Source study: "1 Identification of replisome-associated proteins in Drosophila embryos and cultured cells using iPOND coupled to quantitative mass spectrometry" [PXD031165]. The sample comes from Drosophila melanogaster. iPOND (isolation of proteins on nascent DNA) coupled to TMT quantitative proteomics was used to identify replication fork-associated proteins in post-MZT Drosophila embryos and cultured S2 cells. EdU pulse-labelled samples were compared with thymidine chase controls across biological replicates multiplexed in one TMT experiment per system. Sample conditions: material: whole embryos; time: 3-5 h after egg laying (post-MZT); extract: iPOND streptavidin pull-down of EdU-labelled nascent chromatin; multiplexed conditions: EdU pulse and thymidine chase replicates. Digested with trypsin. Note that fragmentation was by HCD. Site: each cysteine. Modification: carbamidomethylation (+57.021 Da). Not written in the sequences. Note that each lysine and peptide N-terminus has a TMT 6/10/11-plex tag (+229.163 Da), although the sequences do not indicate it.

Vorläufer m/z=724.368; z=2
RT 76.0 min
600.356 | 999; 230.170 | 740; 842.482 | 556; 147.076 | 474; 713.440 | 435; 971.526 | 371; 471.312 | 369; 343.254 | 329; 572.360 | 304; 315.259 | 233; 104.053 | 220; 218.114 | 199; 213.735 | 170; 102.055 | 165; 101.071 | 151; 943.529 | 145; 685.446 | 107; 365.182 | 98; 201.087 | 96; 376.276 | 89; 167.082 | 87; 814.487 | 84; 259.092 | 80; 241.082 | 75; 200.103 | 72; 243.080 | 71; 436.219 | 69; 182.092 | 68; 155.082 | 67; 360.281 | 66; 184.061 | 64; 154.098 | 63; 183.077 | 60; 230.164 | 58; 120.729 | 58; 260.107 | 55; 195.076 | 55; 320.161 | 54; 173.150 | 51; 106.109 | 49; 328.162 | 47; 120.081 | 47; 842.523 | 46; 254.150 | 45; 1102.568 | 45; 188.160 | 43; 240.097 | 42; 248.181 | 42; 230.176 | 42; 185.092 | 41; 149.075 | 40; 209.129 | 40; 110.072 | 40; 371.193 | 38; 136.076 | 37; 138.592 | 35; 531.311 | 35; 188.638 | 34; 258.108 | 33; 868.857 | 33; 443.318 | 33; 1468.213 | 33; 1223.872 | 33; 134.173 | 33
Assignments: y1 at 147.076, y2 at 218.114, b1 at 343.254, b2 at 471.312, b3 at 600.356, b4 at 713.440, b5 at 842.482, b6 at 971.526, b7 at 1102.568, y2-H2O at 200.103, y2-NH3 at 201.087, y3-H2O at 328.162, a1 at 315.259, a2 at 443.318, a3 at 572.360, a4 at 685.446, a5 at 814.487, a6 at 943.529, internal QE-H2O at 240.097, internal EE-H2O at 241.082, internal QE at 258.108, internal EE at 259.092, internal MQ at 260.107, internal QEI at 371.193, imm(Q) at 101.071, imm(E) at 102.055, imm(M) at 104.053, whole tag at 230.170
Best candidate: IQEIEEMQAQ
How sure: high
Modified residues: only the fixed ones | Formula: C58[13C]4H103N14[15N]O22S | Calculated monoisotopic mass: 1446.7227 Da | Share of listed intensity explained: 77% | Bonds covered: 9 of 9 | Taxon: Drosophila melanogaster | Peptide ends: one end was not made by the enzyme | Order not fixed by the main ion series: none